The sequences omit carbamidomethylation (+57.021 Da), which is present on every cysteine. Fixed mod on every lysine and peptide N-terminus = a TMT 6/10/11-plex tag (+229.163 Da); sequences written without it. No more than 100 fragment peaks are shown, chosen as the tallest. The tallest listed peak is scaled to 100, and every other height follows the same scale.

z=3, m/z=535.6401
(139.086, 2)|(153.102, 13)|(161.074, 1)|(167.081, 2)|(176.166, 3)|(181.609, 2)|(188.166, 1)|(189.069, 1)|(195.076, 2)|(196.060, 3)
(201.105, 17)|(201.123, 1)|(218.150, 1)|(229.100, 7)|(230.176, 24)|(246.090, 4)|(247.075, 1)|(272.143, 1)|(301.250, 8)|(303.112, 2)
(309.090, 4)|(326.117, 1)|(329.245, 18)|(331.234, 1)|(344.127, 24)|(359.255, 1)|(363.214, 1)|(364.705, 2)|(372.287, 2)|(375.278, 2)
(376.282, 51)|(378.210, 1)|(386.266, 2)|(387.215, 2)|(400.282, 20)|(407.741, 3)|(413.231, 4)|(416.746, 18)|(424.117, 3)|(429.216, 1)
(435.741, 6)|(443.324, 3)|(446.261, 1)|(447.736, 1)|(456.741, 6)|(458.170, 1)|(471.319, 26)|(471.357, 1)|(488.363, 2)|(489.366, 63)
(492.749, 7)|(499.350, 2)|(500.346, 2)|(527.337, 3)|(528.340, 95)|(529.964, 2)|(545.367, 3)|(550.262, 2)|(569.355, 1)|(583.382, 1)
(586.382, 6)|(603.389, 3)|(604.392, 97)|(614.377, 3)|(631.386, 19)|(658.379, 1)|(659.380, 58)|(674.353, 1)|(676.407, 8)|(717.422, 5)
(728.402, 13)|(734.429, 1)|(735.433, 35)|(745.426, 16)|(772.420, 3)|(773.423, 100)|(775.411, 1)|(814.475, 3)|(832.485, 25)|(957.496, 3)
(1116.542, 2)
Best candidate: VAAGMNPMDLK, probability 99%
Explained intensity: 79%
Backbone bonds with an ion: 10 of 10
Protein: Chaperonin GroEL (groEL, P0A6F7)
Species: Escherichia coli
Precursor neutral mass: 1603.898 Da
Annotated peaks:
int GM-CO: 161.07
int GM: 189.07
int PM-CO: 201.11
int PM: 229.10
a1+: 301.25
b1+: 329.25
y1-NH3+: 359.26
a2+: 372.29
y1+: 376.28
b2+: 400.28
y5-H2O++: 407.74
y5++: 416.75
a3+: 443.32
b3+: 471.32
y2-H2O+: 471.36
y2+: 489.37
a4+: 500.35
b4+: 528.34
prec-NH3+++: 529.96
y3-H2O+: 586.38
y3+: 604.39
a5+: 631.39
b5+: 659.38
y4-H2O+: 717.42
y4+: 735.43
a6+: 745.43
b6+: 773.42
y5-H2O+: 814.48
y5+: 832.49
b9+: 1116.54

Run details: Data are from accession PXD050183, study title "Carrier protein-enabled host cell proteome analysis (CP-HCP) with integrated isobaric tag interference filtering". The sample was obtained from Escherichia coli. Experimental condition: strain: DH5-alpha; material: cell lysate digest; medium: LB broth. Protease used: trypsin. Peptides were fragmented with HCD and the spectra were recorded on Orbitrap Fusion.